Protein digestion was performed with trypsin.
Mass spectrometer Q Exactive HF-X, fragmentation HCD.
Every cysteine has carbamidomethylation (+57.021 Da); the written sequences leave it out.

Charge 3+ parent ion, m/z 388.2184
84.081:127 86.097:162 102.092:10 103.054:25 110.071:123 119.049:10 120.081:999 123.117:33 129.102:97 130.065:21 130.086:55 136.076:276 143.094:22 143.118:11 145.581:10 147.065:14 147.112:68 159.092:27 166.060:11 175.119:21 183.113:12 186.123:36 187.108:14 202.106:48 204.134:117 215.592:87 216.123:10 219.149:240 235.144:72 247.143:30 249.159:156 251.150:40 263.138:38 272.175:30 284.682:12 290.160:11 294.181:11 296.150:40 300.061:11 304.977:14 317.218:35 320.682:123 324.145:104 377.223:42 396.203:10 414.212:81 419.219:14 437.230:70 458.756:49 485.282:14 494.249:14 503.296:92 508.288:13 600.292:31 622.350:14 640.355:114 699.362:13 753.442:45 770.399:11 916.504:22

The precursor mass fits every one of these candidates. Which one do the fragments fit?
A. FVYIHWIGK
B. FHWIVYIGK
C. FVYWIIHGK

A: FVYIHWIGK.

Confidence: 99%
Labelled peaks: 120.081 imm. F | 136.076 imm. Y | 219.149 a2 | 86.097 imm. L/I | 84.081 imm. K-NH3 | 320.682 y5++ | 110.071 imm. H | 204.134 y2 | 640.355 y5 | 324.145 internal HW | 129.102 y1-H2O | 503.296 y4 | 414.212 internal YIH | 235.144 internal VY-CO | 437.230 internal IHW | 147.112 y1 | 130.086 y1-NH3 | 458.756 y7++ | 753.442 y6 | 377.223 y6++ | 296.150 internal HW-CO | 251.150 internal IH | 263.138 internal VY | 186.123 y2-H2O | 317.218 y3 | 600.292 internal YIHW | 247.143 b2 | 159.092 imm. W | 916.504 y7 | 494.249 internal HWIG | 187.108 y2-NH3 | 508.288 y8++